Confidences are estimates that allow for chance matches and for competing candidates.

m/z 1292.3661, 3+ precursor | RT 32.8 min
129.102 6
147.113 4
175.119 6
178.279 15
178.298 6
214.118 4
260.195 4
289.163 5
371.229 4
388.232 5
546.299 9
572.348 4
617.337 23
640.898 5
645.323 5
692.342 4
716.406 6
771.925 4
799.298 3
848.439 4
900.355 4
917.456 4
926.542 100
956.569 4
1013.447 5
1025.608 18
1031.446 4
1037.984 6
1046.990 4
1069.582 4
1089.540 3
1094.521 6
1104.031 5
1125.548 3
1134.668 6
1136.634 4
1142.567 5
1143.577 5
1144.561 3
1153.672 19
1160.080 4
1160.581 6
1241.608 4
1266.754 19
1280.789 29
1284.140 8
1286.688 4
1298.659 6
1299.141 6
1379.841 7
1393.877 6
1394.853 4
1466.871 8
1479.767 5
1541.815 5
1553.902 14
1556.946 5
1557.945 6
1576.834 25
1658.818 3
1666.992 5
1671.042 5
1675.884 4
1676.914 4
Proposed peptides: {"FGMLKDHQSVTGNVTAFDGSILYLPVKLQQVVELK": "90%"}
Modifications: none
Monoisotopic mass: 3874.0703 Da
Bonds covered: 11 of 34
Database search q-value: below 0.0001
Observed mass: 3874.076 Da
Order not shown by the fragments: F1-K5, H7-V10, T11-F17, D18-S20, P25-K27, L28-E33
Marked peaks: {"y1": 147.113, "y2": 260.195, "y8": 956.569, "y11": 1280.789, "y11^2+": 640.898, "y12": 1393.877, "y13": 1556.946, "b5^2+": 289.163, "b6": 692.342, "b10": 1143.577, "b17^2+": 917.456, "b20^2+": 1046.990, "b22^2+": 1160.080, "b23^2+": 1241.608, "y1-18": 129.102, "y3-18": 371.229, "b10-18": 1125.548, "b20-18^2+": 1037.984, "b21-18^2+": 1094.521, "prec-17^3+": 1286.688, "b22^2+ M+1": 1160.581, "y13 M+1": 1557.945}
Likely interfering peptide: TSIEDQDELSSLLQVPLVAGTVNR, 2+, precursor 1292.68. Ions: y1 175.119, y3 388.232, y5 546.299, y6 617.337, y7 716.406, y9 926.542, y10 1025.608, b9 1031.446, y11 1153.672, y12 1266.754, y13 1379.841, y14 1466.871, y15 1553.902, b15 1658.818, y16 1666.992

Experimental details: Taxonomy: Mus musculus. Experimental condition: material: chromatoid body from testis; genotype: control (Smg6 floxed, Ngn3-Cre negative); extract: DDX4 immunoprecipitation (chromatoid body isolation). Enzymatic digestion was performed using trypsin. Which instrument and fragmentation? LTQ Orbitrap Elite and HCD.